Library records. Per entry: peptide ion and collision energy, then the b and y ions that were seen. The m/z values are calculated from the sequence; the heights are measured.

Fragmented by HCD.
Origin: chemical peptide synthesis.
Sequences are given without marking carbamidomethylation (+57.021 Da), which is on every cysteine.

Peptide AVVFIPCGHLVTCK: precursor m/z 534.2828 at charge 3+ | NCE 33
147.113 9% = y1
171.113 28% = b2
270.181 9% = b3
307.143 4% = y2
379.205 2% = y6++
408.191 7% = y3
417.250 2% = b4
487.731 5% = y8++
507.260 4% = y4
536.257 100% = y9++
592.799 14% = y10++
597.329 3% = b11++
620.344 4% = y5
666.334 3% = y11++
715.868 2% = y12++
757.403 2% = y6
814.424 7% = y7
974.455 5% = y8
1071.507 30% = y9
1184.591 1% = y10

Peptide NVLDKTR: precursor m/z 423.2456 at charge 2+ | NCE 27
175.119 2% = y1
214.119 30% = b2
276.167 3% = y2
316.690 15% = y5++
327.203 4% = b3
366.224 13% = y6++
404.262 17% = y3
442.230 1% = b4
519.289 30% = y4
632.373 100% = y5
731.441 3% = y6

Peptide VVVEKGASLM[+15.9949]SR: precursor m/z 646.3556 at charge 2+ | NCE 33
175.119 10% = y1
199.144 82% = b2
262.151 5% = y2
298.213 31% = b3
409.186 3% = y3
427.255 12% = b4
433.232 36% = y8++
497.753 19% = y9++
515.784 8% = b10++
522.270 3% = y4
547.287 51% = y10++
555.350 2% = b5
596.821 17% = y11++
609.302 15% = y5
612.372 4% = b6
680.340 14% = y6
683.409 3% = b7
737.361 100% = y7
770.441 1% = b8
865.456 36% = y8
994.499 31% = y9
1030.560 9% = b10
1093.567 22% = y10

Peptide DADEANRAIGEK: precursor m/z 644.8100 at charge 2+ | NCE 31
147.113 69% = y1
187.071 43% = b2
276.155 18% = y2
302.098 28% = b3
333.177 100% = y3
422.183 10% = b8++
431.141 22% = b4
494.265 85% = y9++
551.778 46% = y10++
587.297 73% = y11++
787.442 26% = y7
843.359 29% = b8
858.479 35% = y8
956.443 71% = b9
1013.465 37% = b10
1102.549 25% = y10
1142.507 74% = b11

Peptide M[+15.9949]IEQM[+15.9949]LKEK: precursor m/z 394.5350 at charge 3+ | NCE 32
147.113 91% = y1
202.629 3% = y3++
259.171 6% = y4++
261.127 27% = b2
276.155 90% = y2
332.689 21% = y5++
390.169 8% = b3
396.718 11% = y6++
404.250 100% = y3
461.239 23% = y7++
517.334 73% = y4
517.781 6% = y8++
518.228 9% = b4
664.370 37% = y5
792.428 11% = y6
921.471 13% = y7